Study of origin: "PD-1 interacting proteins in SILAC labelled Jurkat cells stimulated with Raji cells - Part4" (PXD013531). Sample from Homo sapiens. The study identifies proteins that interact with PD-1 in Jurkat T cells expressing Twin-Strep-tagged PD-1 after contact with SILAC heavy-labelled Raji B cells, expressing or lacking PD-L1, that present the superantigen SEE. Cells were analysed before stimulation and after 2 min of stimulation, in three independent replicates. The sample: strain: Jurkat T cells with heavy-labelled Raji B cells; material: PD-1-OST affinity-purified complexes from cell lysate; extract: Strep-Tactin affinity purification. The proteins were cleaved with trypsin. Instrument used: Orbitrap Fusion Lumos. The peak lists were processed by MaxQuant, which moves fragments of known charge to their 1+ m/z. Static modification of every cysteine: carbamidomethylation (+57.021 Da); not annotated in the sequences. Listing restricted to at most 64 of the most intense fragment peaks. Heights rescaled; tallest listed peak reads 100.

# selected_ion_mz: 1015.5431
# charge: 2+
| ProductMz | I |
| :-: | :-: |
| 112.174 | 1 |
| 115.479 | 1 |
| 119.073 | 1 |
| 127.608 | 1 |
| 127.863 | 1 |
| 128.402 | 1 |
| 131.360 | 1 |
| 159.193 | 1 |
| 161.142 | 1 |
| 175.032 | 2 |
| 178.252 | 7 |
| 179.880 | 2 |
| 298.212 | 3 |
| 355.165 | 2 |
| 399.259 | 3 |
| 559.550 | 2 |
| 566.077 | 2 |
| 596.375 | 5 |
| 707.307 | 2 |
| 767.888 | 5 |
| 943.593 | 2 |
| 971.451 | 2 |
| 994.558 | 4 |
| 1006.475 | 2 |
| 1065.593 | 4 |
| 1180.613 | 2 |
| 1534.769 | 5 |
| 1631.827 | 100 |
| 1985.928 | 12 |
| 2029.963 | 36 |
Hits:
#1 ILATPPQEDAPSVDIANIR[Label:13C(6)15N(4)], 90%
Calculated monoisotopic mass: 2029.0719 Da | Intensity explained: 61% | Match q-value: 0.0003 | Organism: Homo sapiens | Order taken from the database: I1-A3, P6-E8, P11-D14, I15-R19
Assignments:
- 596.375: y5
- 994.558: y9
- 1065.593: y10
- 1180.613: y11
- 1534.769: y14
- 767.888: y14++
- 1631.827: y15
- 298.212: b3
- 399.259: b4